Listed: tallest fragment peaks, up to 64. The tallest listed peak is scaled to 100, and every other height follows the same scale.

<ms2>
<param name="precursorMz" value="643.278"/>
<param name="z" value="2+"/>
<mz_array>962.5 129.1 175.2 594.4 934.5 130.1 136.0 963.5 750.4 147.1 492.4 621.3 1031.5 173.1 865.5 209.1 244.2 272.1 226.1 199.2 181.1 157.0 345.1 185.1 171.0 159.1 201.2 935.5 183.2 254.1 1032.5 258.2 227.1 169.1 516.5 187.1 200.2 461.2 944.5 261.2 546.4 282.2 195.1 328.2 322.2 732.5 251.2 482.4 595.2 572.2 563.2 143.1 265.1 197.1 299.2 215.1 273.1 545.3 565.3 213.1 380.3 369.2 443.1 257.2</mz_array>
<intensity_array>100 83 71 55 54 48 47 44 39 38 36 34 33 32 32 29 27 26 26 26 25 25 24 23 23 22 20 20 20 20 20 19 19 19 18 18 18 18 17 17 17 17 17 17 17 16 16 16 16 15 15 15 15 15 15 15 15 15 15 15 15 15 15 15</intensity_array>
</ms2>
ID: LLNPEEM(ox)TS(ph)R 0.75; else LLNPEEM(ox)T(ph)SR 0.20
The fragments leave the site open.
Protein match: Protein arginine N-methyltransferase 8 (Prmt8, Q6PAK3)
Taxon: Mus musculus
Precursor neutral mass: 1284.541 Da
Peak annotations for the first candidate: y1 (175.2), y3 (443.1), b8 (944.5), y2-98 (244.2), y3-98 (345.1), y4-98 (492.4), y4-18 (572.2), y5-98 (621.3), y6-98 (750.4), b2-18 (209.1), a2 (199.2), precursor-98^2+ (594.4)

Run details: The biological source of the sample is Mus musculus. MS/MS acquired on Orbitrap Fusion Lumos. The fragment scans are low resolution (about ±0.5 m/z).